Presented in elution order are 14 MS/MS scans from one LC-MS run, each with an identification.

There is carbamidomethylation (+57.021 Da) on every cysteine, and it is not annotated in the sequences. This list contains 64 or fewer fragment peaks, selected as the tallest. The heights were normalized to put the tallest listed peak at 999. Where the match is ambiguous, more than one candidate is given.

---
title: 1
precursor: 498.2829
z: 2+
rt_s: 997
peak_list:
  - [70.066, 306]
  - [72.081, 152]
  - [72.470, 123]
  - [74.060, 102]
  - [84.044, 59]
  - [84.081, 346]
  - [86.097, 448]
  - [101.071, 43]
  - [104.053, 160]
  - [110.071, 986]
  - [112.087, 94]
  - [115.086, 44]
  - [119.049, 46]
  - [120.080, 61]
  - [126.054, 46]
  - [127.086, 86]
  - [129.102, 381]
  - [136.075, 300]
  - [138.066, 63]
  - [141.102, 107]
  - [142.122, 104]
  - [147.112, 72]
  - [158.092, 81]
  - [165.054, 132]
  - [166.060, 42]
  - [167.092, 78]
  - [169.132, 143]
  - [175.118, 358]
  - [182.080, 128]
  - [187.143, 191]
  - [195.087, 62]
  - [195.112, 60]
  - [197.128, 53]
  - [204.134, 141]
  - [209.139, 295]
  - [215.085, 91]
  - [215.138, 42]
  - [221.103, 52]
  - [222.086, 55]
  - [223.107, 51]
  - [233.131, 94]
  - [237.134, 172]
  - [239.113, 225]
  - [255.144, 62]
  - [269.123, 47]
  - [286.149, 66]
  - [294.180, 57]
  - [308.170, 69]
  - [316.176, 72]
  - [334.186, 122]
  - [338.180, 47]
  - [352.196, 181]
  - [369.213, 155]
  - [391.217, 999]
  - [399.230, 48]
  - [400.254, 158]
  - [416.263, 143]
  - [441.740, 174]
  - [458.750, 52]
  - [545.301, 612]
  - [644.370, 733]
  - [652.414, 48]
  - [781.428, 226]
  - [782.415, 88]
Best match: LTHVELQR (99%)
Chemical formula: C43H74N14O13; From protein: Phosphatidylethanolamine N-methyltransferase (pmtA, A0A0K2G7A6); Order not shown by the fragments: L6-Q7
Identified fragments: imm(V) 72.081; imm(T) 74.060; imm(E-H2O) 84.044; imm(L/I) 86.097; imm(Q) 101.071; imm(H) 110.071; imm(R-NH3) 112.087; y1-NH3 158.092; y1 175.118; a2 187.143; b2-H2O 197.128; internal HV-CO 209.139; b2 215.138; internal TH-H2O 221.103; internal HV 237.134; internal TH 239.113; y2-NH3 286.149; b3-H2O 334.186; internal THV 338.180; b3 352.196; y6++ 391.217; y3-NH3 399.230; y3 416.263; y7++ 441.740; y4 545.301; y5 644.370; y6 781.428

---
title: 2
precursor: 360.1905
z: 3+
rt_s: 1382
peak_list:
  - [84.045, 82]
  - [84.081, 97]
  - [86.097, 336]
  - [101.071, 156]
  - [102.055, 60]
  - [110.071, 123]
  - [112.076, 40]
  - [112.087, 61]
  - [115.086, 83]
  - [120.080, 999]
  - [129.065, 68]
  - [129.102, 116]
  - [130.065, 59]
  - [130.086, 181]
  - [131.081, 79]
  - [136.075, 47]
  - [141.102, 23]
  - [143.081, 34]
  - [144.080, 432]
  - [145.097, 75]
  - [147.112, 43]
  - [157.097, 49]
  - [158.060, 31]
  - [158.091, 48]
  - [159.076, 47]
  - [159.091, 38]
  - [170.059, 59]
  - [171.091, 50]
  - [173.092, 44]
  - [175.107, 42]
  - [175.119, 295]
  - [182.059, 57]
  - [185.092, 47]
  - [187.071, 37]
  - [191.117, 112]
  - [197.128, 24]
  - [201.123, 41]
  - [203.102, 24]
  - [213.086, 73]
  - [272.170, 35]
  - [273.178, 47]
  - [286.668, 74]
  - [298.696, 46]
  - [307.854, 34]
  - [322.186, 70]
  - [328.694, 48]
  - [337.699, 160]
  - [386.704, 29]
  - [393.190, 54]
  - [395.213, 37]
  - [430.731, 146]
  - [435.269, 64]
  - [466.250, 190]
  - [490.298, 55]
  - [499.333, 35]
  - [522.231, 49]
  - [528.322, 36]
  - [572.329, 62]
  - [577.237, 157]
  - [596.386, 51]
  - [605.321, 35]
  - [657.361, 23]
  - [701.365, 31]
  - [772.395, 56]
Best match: FAADETLRR (99%)
Chemical formula: C46H75N15O15; From protein: Nucleotidyltransferase (NITMOv2_3727, A0A0K2GGZ5); Order not shown by the fragments: T6-R8
Identified fragments: imm(E-H2O) 84.045; imm(L/I) 86.097; imm(E) 102.055; imm(R-NH3) 112.087; internal AA-CO 115.086; imm(F) 120.080; internal AA 143.081; y1-NH3 158.091; internal AD-CO 159.076; y1 175.119; internal AD 187.071; a2 191.117; y4++ 273.178; y5-H2O++ 328.694; y5++ 337.699; y6++ 395.213; y7++ 430.731; y8++ 466.250; y4-NH3 528.322; y5-NH3 657.361; y6-NH3 772.395

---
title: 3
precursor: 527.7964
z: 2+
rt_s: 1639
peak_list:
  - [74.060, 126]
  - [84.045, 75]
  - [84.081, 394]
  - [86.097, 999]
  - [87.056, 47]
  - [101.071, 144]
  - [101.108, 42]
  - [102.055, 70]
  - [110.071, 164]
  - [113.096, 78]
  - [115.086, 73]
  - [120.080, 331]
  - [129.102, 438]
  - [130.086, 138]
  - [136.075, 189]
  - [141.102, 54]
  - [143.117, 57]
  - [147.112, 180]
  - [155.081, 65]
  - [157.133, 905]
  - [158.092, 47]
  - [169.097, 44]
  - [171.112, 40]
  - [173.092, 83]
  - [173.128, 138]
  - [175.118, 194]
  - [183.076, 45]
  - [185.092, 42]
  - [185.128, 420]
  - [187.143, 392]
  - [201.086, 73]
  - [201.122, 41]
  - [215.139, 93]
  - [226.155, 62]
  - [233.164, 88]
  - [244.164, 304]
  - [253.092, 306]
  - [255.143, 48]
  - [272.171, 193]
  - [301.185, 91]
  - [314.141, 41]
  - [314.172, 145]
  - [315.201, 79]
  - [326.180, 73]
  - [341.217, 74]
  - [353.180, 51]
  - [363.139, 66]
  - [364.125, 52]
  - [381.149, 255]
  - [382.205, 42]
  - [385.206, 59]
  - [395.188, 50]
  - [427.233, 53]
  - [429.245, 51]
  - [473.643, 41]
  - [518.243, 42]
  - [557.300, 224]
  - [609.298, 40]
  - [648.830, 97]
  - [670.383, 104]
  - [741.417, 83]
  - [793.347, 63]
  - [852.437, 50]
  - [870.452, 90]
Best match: AIEAIGANAPK (99%)
Chemical formula: C46H79N13O15; From protein: threonine-phosphate decarboxylase (cobD, A0A0K2GBD4); Order not shown by the fragments: A1-I2, G6-A7
Identified fragments: imm(E-H2O) 84.045; imm(K-NH3) 84.081; imm(L/I) 86.097; imm(N) 87.056; imm(K) 101.108; imm(E) 102.055; y1-H2O 129.102; y1-NH3 130.086; internal AP-CO 141.102; internal IG-CO 143.117; y1 147.112; a2 157.133; internal AP 169.097; internal IG 171.112; internal EA-CO 173.092; internal EA-H2O 183.076; b2 185.128; internal EA 201.086; y2-H2O 226.155; y2 244.164; b3 314.172; y3 315.201; b4 385.206; y4 429.245; y6 557.300; y7 670.383; y8 741.417; y9 870.452

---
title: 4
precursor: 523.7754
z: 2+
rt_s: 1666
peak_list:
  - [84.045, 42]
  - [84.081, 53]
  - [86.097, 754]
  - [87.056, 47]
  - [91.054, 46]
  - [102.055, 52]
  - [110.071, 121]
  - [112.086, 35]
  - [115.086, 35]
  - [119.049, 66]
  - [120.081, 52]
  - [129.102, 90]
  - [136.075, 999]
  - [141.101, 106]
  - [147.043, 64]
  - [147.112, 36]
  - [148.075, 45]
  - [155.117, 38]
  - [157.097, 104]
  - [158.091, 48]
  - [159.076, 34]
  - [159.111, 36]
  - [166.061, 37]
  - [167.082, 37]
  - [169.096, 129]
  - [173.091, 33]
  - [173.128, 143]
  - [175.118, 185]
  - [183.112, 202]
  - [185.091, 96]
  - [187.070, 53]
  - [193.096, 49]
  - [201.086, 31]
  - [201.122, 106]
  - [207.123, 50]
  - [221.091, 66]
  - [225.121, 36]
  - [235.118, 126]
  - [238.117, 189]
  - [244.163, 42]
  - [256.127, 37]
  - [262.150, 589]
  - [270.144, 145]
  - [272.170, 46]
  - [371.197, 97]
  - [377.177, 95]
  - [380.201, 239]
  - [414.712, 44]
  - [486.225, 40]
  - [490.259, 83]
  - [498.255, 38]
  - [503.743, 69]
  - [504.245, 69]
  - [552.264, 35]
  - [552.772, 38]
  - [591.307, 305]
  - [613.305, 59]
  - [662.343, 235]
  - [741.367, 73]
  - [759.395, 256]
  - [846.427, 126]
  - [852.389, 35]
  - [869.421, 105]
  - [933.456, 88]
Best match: LSTLQDVDR (95%)
Chemical formula: C43H75N13O17; From protein: Multidrug resistance ABC transporter ATP-binding and permease (NITMOv2_2407, A0A0K2GDZ0); Order not shown by the fragments: T3-D8
Identified fragments: imm(Q-NH3) 84.045; imm(L/I) 86.097; imm(R-NH3) 112.086; y1-NH3 158.091; a2 173.128; y1 175.118; b2-H2O 183.112; b2 201.122; y7-H2O++ 414.712; y4-H2O 486.225; y7 846.427; y8 933.456

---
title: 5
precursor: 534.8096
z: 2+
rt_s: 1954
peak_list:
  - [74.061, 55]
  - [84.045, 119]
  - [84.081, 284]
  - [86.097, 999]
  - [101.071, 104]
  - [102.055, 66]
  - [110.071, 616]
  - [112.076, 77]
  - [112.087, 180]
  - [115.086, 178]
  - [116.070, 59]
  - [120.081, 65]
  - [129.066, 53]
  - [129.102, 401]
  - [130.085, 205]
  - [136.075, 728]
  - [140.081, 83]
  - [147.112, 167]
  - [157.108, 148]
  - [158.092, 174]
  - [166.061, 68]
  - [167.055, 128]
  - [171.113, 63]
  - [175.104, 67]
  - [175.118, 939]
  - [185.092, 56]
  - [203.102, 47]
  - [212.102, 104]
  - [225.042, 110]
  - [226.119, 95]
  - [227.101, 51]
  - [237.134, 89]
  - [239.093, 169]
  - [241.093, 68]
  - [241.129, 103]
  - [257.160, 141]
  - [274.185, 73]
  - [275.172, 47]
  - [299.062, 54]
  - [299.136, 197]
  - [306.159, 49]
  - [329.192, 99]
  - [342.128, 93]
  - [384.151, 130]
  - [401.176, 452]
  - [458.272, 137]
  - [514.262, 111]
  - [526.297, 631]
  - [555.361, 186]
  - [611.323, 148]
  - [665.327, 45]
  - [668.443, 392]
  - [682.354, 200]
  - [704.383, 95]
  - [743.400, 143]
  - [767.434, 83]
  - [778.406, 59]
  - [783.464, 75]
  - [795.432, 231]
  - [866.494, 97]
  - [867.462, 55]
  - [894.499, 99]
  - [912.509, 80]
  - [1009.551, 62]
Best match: REDIPALVR (99%)
Chemical formula: C46H81N15O14; From protein: Nitrogen assimilation regulatory protein NtrX (ntrX, A0A0K2G9K9); Order not shown by the fragments: none
Identified fragments: imm(E-H2O) 84.045; imm(L/I) 86.097; imm(E) 102.055; imm(R-NH3) 112.087; y1-H2O 157.108; y1-NH3 158.092; y1 175.118; y2-NH3 257.160; y2 274.185; b5++ 306.159; b3-NH3 384.151; b3 401.176; b4 514.262; precursor-NH3++ 526.297; y5 555.361; b6-NH3 665.327; y6 668.443; b6 682.354; a7 767.434; b7-NH3 778.406; y7 783.464; b7 795.432; b8 894.499; y8 912.509

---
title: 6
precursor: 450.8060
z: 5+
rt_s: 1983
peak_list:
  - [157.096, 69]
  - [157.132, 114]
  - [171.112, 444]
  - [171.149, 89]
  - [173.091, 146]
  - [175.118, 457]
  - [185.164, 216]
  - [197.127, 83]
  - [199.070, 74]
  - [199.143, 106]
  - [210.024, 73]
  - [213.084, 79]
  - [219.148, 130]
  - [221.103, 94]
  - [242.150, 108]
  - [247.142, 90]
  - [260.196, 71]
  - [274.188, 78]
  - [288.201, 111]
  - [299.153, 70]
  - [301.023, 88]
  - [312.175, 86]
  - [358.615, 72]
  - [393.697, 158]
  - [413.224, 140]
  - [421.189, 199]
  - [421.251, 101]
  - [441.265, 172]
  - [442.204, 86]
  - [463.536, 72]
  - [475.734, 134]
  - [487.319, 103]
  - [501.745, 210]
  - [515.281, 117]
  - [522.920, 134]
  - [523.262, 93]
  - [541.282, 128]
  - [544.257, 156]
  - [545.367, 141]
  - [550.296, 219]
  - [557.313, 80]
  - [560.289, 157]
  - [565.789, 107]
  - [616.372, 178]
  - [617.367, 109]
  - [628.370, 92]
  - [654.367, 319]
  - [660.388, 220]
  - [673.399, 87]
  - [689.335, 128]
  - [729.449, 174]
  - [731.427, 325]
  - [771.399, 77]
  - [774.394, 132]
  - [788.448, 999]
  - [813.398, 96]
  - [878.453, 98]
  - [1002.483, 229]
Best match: GGVYDGATDM(+15.99)HKPMSHEFVR (90%)
Chemical formula: C96H144N28O31S2; From protein: Putative NiFe hydrogenase large subunit (NITMOv2_1640, A0A088NAA0); Order not shown by the fragments: G1-A7, T8-H11, P13-M14, S15-H16
Identified fragments: y1 175.118; y2 274.188; y3 421.251; y8++ 501.745; y13+++ 544.257; y4 550.296; y9++ 565.789; y6 774.394; y8 1002.483

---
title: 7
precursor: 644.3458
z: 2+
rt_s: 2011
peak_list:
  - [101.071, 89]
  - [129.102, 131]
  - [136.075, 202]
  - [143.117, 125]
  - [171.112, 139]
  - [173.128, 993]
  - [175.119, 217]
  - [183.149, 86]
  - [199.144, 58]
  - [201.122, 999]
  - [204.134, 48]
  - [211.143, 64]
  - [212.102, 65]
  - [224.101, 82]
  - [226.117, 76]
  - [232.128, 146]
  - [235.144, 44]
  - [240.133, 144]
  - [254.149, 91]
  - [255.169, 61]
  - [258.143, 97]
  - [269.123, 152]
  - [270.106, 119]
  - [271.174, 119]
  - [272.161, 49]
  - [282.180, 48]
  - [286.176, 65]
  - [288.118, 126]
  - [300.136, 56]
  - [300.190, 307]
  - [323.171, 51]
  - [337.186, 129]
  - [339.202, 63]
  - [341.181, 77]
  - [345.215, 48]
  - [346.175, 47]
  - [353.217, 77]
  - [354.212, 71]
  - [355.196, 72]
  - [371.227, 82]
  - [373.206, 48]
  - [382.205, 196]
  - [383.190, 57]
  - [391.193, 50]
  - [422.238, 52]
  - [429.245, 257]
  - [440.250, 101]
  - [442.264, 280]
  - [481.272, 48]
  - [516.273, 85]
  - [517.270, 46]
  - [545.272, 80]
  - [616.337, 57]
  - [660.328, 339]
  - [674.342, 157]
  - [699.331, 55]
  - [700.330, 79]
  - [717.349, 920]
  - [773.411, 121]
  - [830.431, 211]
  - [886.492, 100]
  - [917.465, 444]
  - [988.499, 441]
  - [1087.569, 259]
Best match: TVVASIGPTASER (99%)
Chemical formula: C54H94N16O20; From protein: Putative Uroporphyrinogen III synthase HemD (NITMOv2_4528, A0A0K2GJX4); Order not shown by the fragments: T1-V2, P8-A10, S11-E12
Identified fragments: internal VA-CO 143.117; internal VA 171.112; a2 173.128; y1 175.119; internal VV 199.144; b2 201.122; internal VAS-H2O 240.133; internal ASI-H2O 254.149; internal VAS 258.143; internal ASE-H2O 270.106; internal ASI 272.161; b3-H2O 282.180; internal ASE 288.118; b3 300.190; b4-H2O 353.217; internal SIGP 355.196; b4 371.227; y3 391.193; b5-H2O 440.250; y6 660.328; y7 717.349; y8 830.431; y9 917.465; y10 988.499; y11 1087.569

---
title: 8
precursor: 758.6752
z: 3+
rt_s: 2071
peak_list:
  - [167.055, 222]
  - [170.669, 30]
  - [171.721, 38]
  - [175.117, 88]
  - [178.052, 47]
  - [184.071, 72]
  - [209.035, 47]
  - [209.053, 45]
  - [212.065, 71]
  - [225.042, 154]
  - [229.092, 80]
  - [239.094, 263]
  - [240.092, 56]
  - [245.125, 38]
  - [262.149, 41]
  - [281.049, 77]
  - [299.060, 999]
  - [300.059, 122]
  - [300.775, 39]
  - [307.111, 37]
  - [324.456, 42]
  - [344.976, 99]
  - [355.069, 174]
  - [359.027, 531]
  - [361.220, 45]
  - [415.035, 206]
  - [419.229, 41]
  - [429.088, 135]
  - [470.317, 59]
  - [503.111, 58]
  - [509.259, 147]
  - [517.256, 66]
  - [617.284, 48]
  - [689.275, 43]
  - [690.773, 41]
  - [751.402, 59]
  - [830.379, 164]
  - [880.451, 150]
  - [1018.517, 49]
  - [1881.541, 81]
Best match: NNSDGKGNSYGYHENYLVSR (90%)
Chemical formula: C96H140N30O35; From protein: Pup deamidase/depupylase (dop, A0A0K2GGI6); Order not shown by the fragments: S3-Y12, N15-L17
Identified fragments: y1 175.117; b2-NH3 212.065; b2 229.092; y2-NH3 245.125; y2 262.149; y3 361.220; y8++ 509.259; b13-NH3++ 689.275; y6 751.402; y7 880.451

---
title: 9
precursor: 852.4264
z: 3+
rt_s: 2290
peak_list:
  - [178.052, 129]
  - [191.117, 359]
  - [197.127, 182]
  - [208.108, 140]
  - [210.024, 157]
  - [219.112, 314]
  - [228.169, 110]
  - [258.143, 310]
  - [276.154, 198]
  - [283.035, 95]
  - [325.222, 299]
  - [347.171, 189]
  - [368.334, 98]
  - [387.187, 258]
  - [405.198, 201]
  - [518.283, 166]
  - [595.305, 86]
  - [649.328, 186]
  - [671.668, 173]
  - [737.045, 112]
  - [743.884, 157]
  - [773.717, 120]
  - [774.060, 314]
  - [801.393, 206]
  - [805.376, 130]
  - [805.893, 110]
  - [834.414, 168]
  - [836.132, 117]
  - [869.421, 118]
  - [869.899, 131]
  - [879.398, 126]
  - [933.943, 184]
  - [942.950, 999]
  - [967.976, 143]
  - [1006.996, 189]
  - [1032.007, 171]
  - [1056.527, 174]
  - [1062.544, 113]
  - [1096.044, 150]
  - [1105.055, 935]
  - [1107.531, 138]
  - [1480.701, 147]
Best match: FAQPVKPGEDRPEPTKEMIEEK (99%)
Chemical formula: C112H179N29O37S; From protein: Uncharacterized protein (NITMOv2_4067, A0A0K2GHQ1); Order not shown by the fragments: F1-A2, P7-E9, R11-E17, E21-K22
Identified fragments: a2 191.117; internal PV 197.127; b2 219.112; internal VK 228.169; y2-H2O 258.143; y2 276.154; internal PVK 325.222; b3 347.171; y3-H2O 387.187; y3 405.198; y4 518.283; y5 649.328; y19+++ 737.045; y12++ 743.884; y13++ 801.393; y16-H2O++ 933.943; y16++ 942.950; y17++ 1006.996; y18++ 1056.527; y19-H2O++ 1096.044; y19++ 1105.055

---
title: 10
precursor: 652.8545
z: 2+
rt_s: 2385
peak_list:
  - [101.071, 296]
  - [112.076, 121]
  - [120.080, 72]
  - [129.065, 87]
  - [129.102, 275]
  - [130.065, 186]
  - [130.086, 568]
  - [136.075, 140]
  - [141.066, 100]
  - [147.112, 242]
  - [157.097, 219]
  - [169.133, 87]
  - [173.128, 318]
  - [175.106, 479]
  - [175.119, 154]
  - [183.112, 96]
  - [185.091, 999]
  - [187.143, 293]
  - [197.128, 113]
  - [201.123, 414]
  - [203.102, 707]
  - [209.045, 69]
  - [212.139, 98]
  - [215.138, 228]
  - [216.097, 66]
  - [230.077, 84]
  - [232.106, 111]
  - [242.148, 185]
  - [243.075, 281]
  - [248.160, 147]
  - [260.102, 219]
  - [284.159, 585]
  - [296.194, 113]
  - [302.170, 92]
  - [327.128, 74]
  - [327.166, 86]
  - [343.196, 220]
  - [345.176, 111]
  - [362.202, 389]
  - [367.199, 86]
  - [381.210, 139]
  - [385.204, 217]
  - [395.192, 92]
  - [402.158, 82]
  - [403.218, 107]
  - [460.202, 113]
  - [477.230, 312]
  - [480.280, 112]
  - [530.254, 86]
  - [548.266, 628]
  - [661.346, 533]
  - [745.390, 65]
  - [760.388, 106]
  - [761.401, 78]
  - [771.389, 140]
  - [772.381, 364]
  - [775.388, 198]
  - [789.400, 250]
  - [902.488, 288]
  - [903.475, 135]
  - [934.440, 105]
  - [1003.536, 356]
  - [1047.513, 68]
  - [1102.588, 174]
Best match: TTVTLQIADNTK (99%)
Chemical formula: C55H97N15O21; From protein: Sec translocon accessory complex subunit YajC (yajC, A0A0K2GGF7); Order not shown by the fragments: none
Identified fragments: imm(Q) 101.071; y1-H2O 129.102; y1-NH3 130.086; y1 147.112; internal TV-CO 173.128; a2 175.106; internal TV-H2O 183.112; b2-H2O 185.091; internal TL-CO 187.143; internal TL-H2O 197.128; internal TV 201.123; b2 203.102; internal TL 215.138; internal NT 216.097; internal DN 230.077; internal LQ 242.148; y2 248.160; b3-H2O 284.159; b3 302.170; internal TLQ 343.196; y3-NH3 345.176; y3 362.202; b4-H2O 385.204; internal ADNT 402.158; b4 403.218; y4-NH3 460.202; y4 477.230; y5-H2O 530.254; y5 548.266; y6 661.346; y7-H2O 771.389; y7-NH3 772.381; y7 789.400; y8 902.488; y9 1003.536; y10 1102.588

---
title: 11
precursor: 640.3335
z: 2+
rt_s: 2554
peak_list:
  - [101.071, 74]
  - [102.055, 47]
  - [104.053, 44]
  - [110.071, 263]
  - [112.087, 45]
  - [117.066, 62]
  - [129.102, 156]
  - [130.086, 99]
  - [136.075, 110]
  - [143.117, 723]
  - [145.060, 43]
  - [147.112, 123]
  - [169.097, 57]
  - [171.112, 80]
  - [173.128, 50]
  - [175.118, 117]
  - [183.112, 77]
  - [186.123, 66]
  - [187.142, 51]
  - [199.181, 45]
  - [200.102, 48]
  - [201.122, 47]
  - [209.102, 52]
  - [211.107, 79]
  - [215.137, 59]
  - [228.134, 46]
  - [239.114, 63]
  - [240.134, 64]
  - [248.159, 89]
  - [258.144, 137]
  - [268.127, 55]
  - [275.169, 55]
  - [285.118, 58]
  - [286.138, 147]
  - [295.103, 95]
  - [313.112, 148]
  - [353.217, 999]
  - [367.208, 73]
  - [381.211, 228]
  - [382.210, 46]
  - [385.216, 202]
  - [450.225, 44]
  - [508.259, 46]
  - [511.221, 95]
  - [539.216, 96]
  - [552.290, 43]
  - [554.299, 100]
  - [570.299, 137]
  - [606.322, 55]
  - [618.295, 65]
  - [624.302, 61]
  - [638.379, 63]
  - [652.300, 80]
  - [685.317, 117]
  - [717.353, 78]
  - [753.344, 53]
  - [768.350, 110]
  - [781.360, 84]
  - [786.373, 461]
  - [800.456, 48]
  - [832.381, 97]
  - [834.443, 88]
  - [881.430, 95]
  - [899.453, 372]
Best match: (-17.03)-QVGIITDNAHTK (99%)
Chemical formula: C55H90N16O19; From protein: Aspartokinase (lysC, A0A0K2GIY5); Order not shown by the fragments: Q1-V2, N8-A9
Identified fragments: imm(Q) 101.071; imm(H) 110.071; y1-H2O 129.102; y1-NH3 130.086; y1 147.112; a2 183.112; b2 211.107; a3 240.134; y2 248.159; b3 268.127; a4 353.217; y3-H2O 367.208; b4 381.211; y3 385.216; y8++ 450.225; y5-H2O 552.290; y5 570.299; y6 685.317; y7-H2O 768.350; y7 786.373; y8-H2O 881.430; y8 899.453

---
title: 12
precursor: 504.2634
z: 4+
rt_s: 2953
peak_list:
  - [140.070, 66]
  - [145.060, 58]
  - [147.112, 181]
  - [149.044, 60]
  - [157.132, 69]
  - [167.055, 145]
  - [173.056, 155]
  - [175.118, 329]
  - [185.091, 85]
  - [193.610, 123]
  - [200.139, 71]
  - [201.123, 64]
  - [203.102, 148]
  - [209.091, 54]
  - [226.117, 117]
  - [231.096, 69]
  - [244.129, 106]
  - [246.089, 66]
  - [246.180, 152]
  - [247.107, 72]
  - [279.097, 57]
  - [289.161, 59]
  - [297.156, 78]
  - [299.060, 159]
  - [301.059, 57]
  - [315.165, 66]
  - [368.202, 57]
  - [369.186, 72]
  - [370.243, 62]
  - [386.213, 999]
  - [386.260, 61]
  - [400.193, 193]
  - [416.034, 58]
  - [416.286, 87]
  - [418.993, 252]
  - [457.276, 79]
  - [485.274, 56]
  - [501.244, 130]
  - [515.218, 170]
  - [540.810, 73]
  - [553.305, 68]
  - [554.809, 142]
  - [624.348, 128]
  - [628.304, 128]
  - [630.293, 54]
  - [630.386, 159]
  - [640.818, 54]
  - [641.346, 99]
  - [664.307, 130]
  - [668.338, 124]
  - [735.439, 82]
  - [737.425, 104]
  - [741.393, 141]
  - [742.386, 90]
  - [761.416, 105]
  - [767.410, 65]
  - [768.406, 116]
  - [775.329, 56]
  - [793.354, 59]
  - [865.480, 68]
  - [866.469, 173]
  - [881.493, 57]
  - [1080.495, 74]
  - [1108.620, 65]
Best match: DKAGIPARVEAIEYDPNR (99%)
Chemical formula: C87H140N26O29; From protein: Large ribosomal subunit protein uL2 (rplB, A0A0K2GAK5); Order not shown by the fragments: D1-K2, G4-I5, P6-A11
Identified fragments: y1 175.118; y3++ 193.610; b2-H2O 226.117; b2 244.129; y2 289.161; b3-H2O 297.156; b3 315.165; y3-H2O 368.202; y3-NH3 369.186; internal KAGI 370.243; y3 386.213; a5 457.276; b5 485.274; y4 501.244; internal PARVE 553.305; b11++ 554.809; internal PARVEA 624.348; y5 664.307; y6-H2O 775.329; y6 793.354; b11 1108.620

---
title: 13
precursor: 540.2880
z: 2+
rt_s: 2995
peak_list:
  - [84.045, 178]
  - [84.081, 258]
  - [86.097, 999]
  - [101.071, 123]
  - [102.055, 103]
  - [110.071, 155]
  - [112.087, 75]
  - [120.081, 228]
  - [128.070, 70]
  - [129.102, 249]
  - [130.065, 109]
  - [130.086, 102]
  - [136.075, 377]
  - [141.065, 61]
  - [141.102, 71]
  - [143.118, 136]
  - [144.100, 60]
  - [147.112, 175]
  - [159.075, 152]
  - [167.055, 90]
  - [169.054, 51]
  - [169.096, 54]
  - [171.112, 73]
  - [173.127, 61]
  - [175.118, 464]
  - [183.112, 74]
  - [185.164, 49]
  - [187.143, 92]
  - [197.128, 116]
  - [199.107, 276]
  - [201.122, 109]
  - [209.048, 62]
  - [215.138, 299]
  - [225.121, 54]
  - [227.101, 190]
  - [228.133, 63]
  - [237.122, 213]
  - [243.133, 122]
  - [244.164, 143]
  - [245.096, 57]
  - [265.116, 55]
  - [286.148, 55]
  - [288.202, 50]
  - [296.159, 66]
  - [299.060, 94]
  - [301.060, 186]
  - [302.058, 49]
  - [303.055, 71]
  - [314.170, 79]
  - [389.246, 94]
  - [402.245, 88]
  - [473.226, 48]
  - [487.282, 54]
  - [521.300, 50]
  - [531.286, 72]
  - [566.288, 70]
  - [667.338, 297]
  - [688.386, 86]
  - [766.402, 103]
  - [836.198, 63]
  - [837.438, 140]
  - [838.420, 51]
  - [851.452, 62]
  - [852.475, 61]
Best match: ELAVTYLDR (99%)
Chemical formula: C48H78N12O16; From protein: Vitamin B12-dependent ribonucleotide reductase (nrdJ, A0A0K2GCN6); Order not shown by the fragments: E1-L2, Y6-D8
Identified fragments: imm(E-H2O) 84.045; imm(L/I) 86.097; a1 102.055; imm(R-NH3) 112.087; imm(Y) 136.075; y1 175.118; a2 215.138; b2-H2O 225.121; b2 243.133; b3-H2O 296.159; b3 314.170; precursor-H2O++ 531.286; y4 566.288; y5 667.338; y6 766.402; y7 837.438

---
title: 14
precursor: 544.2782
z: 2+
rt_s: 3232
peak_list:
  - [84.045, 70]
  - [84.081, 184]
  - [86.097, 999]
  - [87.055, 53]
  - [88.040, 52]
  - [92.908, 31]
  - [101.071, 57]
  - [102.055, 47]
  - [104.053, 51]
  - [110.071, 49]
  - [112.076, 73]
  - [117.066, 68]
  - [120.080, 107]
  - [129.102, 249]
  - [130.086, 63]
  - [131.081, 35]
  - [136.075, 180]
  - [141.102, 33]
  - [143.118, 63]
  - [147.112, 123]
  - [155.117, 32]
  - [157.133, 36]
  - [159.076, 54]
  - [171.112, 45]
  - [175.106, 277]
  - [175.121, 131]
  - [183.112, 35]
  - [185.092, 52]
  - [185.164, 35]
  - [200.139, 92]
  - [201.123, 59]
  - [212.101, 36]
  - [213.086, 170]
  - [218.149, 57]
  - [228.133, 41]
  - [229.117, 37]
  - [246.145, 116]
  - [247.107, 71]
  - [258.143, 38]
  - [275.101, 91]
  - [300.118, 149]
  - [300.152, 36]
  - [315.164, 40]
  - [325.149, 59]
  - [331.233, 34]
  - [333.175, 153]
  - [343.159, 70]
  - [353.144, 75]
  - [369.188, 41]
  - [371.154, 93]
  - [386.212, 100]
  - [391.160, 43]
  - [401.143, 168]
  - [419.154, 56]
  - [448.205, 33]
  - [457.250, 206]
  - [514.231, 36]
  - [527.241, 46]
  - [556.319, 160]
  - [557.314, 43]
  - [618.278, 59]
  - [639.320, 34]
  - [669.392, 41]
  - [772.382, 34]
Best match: (-17.03)-QYGSLVAPNR (99%)
Chemical formula: C48H74N14O15; From protein: Alanine--tRNA ligase (alaS, A0A0K2GD80); Order not shown by the fragments: Q1-Y2, G3-S4, P8-N9
Identified fragments: a1 84.045; imm(L/I) 86.097; imm(N) 87.055; imm(Q) 101.071; imm(Y) 136.075; y1 175.121; a2 247.107; internal GSL 258.143; b2 275.101; y3-NH3 369.188; y3 386.212; a4 391.160; b4-H2O 401.143; b4 419.154; y4 457.250; b5-H2O 514.231; y5 556.319; y6 669.392

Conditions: Species of origin: Nitrospira moscoviensis. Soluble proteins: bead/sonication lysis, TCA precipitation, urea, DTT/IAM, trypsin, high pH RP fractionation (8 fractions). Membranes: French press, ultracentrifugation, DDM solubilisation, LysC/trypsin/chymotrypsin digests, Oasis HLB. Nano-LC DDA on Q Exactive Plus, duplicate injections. Sample conditions: run type: fraction series; strain: M-1; genome: NZ_CP011801.1; material: cells; medium: NOB mineral salts medium with nitrite; setting: membrane bioreactor, steady state; extract: soluble protein fraction, high pH reversed-phase fractionated; fraction: high pH fraction 3. The digesting enzyme was trypsin.